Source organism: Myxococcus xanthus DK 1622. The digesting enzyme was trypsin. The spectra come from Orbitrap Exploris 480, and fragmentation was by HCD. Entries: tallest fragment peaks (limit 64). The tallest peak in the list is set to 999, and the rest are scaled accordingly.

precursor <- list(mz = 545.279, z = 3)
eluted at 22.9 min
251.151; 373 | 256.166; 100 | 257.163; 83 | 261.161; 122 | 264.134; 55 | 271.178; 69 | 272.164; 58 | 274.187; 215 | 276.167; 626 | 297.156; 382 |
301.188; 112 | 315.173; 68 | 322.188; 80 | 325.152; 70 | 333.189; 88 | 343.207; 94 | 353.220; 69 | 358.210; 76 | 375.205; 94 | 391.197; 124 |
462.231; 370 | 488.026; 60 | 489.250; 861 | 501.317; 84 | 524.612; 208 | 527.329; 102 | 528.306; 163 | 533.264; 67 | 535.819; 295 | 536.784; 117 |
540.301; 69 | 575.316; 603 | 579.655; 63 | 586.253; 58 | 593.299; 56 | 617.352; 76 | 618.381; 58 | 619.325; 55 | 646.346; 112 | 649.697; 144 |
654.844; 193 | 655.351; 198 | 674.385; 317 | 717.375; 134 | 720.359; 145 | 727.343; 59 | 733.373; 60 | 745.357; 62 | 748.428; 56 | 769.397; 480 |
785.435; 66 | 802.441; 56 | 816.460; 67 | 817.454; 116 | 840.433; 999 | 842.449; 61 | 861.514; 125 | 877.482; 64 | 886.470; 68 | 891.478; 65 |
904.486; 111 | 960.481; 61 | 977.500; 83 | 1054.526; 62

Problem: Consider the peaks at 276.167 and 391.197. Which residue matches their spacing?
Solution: Gap 115.030: aspartate (D), residue mass 115.027.

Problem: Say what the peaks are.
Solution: 261.161 is b2, 276.167 is y2, 375.205 is b3, 391.197 is y3, 462.231 is y4, 575.316 is y5, 586.253 is internal-PDGTSQ, 674.385 is y6, 727.343 is b7-H2O, 745.357 is b7, 802.441 is y7

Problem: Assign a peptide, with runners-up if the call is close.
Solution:
1. IFNPDGTSQVIADTR	0.99

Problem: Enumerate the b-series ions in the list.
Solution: b2, b3 and b7.

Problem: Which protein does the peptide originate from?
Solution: MYXO-CTERM domain-containing protein (MXAN_5453, Q1D177), residues 302 to 316.

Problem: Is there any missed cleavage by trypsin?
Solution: The peptide contains none.